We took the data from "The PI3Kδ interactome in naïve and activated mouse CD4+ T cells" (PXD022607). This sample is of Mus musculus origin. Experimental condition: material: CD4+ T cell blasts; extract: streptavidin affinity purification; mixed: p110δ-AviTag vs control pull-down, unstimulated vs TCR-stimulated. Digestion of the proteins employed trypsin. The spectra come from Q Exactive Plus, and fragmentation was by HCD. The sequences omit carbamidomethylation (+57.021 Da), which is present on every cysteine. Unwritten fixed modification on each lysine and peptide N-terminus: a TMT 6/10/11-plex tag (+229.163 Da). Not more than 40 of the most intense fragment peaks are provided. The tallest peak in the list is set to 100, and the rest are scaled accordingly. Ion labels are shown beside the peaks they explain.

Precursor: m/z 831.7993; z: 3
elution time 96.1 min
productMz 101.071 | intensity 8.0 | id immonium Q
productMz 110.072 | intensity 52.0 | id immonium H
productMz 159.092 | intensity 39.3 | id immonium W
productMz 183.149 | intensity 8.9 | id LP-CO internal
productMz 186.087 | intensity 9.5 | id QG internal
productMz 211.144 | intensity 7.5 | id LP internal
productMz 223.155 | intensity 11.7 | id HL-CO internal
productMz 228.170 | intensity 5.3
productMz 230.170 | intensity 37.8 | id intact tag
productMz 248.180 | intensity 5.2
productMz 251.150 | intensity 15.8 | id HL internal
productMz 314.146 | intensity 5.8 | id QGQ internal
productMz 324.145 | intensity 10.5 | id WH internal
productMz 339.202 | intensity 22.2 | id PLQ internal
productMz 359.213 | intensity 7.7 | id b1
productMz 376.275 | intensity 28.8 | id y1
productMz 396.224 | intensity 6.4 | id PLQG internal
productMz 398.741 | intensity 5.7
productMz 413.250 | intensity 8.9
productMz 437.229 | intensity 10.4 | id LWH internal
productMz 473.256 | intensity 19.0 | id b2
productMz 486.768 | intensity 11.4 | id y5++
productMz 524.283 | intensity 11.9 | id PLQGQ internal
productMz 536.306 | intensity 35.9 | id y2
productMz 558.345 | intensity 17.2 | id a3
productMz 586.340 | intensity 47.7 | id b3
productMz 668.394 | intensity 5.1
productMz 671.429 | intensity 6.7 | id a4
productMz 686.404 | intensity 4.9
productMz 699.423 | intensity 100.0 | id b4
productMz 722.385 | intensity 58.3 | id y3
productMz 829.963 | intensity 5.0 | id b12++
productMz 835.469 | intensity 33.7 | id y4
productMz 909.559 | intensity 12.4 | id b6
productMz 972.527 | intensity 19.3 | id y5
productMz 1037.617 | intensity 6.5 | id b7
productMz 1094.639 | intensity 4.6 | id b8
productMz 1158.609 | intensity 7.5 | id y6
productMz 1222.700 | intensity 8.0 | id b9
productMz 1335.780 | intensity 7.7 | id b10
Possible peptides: {"ENLLPLQGQLWHLWCK": 0.99}
Modified residues: only the fixed ones | Formula: C111[13C]8H183N27[15N]2O27S | Calculated monoisotopic mass: 2492.3768 Da | Matched intensity: 95% | Cleavages seen: 14 of 15 | From protein: Interferon-induced very large GTPase 1 (Gvin1, Q80SU7) | Position in protein: 1275-1290 | Observed mass: 2492.376 Da | Residues whose order the peaks leave open: P5-L6